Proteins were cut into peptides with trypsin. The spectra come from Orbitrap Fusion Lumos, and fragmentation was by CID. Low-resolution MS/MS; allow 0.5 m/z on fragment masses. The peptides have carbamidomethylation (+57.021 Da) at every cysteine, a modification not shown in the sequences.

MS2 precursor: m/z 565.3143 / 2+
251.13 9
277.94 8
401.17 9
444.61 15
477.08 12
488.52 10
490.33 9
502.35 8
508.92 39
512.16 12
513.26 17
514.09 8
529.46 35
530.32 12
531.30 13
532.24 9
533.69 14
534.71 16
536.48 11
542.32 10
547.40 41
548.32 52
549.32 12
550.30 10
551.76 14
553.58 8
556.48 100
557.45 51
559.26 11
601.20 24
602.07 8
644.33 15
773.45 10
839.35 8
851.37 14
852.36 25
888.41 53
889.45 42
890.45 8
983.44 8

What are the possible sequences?
- LKSEADTLPR (prob. 95%)

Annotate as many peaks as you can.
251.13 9 ?
277.94 8 ?
401.17 9 y7^2
444.61 15 ?
477.08 12 ?
488.52 10 ?
490.33 9 ?
502.35 8 ?
508.92 39 y9^2
512.16 12 b5-NH3
513.26 17 ?
514.09 8 ?
529.46 35 b5
530.32 12 b5 13C
531.30 13 ?
532.24 9 ?
533.69 14 ?
534.71 16 ?
536.48 11 ?
542.32 10 ?
547.40 41 ?
548.32 52 ?
549.32 12 ?
550.30 10 ?
551.76 14 ?
553.58 8 ?
556.48 100 prec-H2O^2
557.45 51 ?
559.26 11 ?
601.20 24 y5
602.07 8 y5 13C
644.33 15 b6
773.45 10 ?
839.35 8 ?
851.37 14 ?
852.36 25 ?
888.41 53 y8
889.45 42 ?
890.45 8 ?
983.44 8 ?